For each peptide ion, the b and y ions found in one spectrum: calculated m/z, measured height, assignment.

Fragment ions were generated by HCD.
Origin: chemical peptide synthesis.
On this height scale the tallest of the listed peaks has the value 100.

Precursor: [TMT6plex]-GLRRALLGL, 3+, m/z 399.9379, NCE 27
132.102 2 y1
189.123 3 y2
400.276 100 b2
533.856 2 b8++

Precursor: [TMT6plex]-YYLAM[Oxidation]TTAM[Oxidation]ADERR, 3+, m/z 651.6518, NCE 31
166.114 79 y2++
175.119 32 y1
230.635 100 y3++
323.667 5 y5++
331.220 11 y2
393.234 11 b1
432.703 5 y7++
460.263 5 y3
483.227 11 y8++
556.297 16 b2
575.290 5 y4
646.327 16 y5
669.381 26 b3
740.418 47 b4
887.453 11 b5
889.918 11 b13++
1493.685 5 b11

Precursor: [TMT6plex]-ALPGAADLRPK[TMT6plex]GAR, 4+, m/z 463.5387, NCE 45
175.119 28 y1
246.156 2 y2
253.168 36 y5+++
301.207 100 b1
303.178 7 y3
305.201 2 y6+++
330.721 6 y4++
342.896 33 y7+++
379.248 51 y5++
414.291 75 b2
479.954 4 y12+++
513.840 18 y7++
568.366 26 b4
571.354 1 y8++
639.403 8 b5
642.391 3 y10++
670.902 6 y11++
710.440 2 b6
719.428 6 y12++
757.488 8 y5
825.467 7 b7

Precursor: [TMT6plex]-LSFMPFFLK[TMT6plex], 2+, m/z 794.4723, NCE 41
343.254 57 b1
376.276 72 y1
430.286 97 b2
489.360 40 y2
577.355 100 b3
636.428 38 y3
708.395 72 b4
783.497 12 y4
805.448 5 b5
880.549 74 y5
952.516 17 b6
1011.590 11 y6
1099.585 8 b7
1158.658 3 y7
1212.669 2 b8
1245.690 7 y8

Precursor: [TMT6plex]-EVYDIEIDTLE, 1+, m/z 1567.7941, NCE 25
359.213 16 b1
458.281 21 b2
621.345 29 b3
736.371 100 b4
849.456 58 b5
978.498 87 b6
1091.582 80 b7
1206.609 83 b8
1307.657 37 b9
1420.741 36 b10

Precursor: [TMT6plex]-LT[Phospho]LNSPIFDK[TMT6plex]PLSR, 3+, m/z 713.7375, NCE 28
175.119 6 y1
262.151 1 y2
343.254 8 b1
415.276 100 y5++
472.288 8 y4
472.790 3 y6++
524.268 9 b2
546.324 4 y7++
637.352 1 b3
651.393 10 y9++
694.909 7 y10++
751.395 3 b4
751.930 6 y11++
808.472 27 y12++
829.546 2 y5
834.462 4 b10++
838.427 1 b5
944.573 3 y6
1310.660 5 b9

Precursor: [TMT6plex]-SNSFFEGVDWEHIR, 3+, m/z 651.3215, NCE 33
175.119 16 y1
213.135 3 y3++
288.203 10 y2
317.202 4 b1
370.696 10 y5++
425.262 24 y3
428.209 14 y6++
431.245 6 b2
477.743 4 y7++
506.254 9 y8++
518.277 56 b3
554.305 23 y4
570.775 4 y9++
644.309 3 y10++
665.346 100 b4
740.384 42 y5
812.414 35 b5
832.881 2 b12++
855.411 59 y6
941.457 16 b6
954.479 10 y7
998.478 32 b7
1011.501 44 y8
1097.547 3 b8
1140.543 18 y9
1212.573 11 b9
1287.612 6 y10
1527.695 2 b11

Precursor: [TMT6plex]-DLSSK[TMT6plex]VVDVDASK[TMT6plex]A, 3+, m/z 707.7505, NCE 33
345.197 30 b1
447.313 9 y2
458.281 10 b2
495.305 28 b5++
534.345 16 y3
544.839 32 b6++
594.374 28 b7++
605.382 48 y4
632.345 4 b4
651.887 100 b8++
701.421 12 b9++
720.409 19 y5
745.453 4 y10++
758.935 43 b10++
788.969 3 y11++
794.453 6 b11++
819.477 35 y6
832.485 13 y12++
837.969 6 b12++
889.027 14 y13++
934.504 17 y7
989.603 3 b5
1033.573 12 y8
1088.672 3 b6
1132.641 4 y9
1302.767 3 b8
1516.862 1 b10

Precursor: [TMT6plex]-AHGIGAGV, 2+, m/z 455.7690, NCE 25
118.086 5 y1
175.108 19 y2
246.145 5 y3
301.207 2 b1
303.166 8 y4
304.690 15 b4++
333.200 100 b5++
368.719 76 b6++
397.230 81 b7++
416.250 2 y5
438.266 14 b2
473.272 3 y6
495.288 20 b3
608.372 25 b4
665.393 10 b5
736.430 8 b6
793.452 4 b7

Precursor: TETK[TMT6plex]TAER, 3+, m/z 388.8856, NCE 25
175.119 6 y1
231.098 17 b2
304.162 4 y2
375.199 6 y3
417.256 15 y5++
467.780 100 y6++
476.246 18 y4
532.301 13 y7++

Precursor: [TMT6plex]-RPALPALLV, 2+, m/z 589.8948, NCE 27
231.170 12 y2
382.753 2 b5++
386.271 2 b1
418.271 6 b6++
474.813 45 b7++
512.344 3 y5
531.355 100 b8++
667.445 5 b4
835.535 3 b6
948.619 10 b7

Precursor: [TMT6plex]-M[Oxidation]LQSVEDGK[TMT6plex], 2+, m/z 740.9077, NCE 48
376.276 17 y1
377.206 15 b1
433.297 100 y2
490.290 2 b2
548.324 16 y3
618.348 1 b3
677.367 11 y4
776.435 7 y5
863.467 6 y6
991.526 1 y7
1104.610 1 y8